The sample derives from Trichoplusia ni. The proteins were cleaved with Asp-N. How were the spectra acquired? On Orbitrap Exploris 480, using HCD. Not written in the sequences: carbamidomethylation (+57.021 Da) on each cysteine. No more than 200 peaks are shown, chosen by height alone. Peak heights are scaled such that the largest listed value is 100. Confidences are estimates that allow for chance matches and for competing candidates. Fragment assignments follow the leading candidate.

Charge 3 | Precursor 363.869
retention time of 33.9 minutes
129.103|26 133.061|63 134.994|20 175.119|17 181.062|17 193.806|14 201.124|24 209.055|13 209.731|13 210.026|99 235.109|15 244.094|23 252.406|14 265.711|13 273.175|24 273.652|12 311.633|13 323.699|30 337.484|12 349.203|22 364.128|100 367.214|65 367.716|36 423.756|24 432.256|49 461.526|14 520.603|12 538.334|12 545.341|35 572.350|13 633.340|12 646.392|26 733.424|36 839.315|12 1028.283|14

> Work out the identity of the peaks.
ion	m/z
y1	175.12
internal-LS	201.12
b2	244.09
y4++	273.18
y5++	323.70
y6++	367.21
y6++ isotope	367.72
y7++	423.76
y3	432.26
y4	545.34
y5	646.39
y6	733.42

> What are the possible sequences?
DQLSTLKER
Estimated confidence: high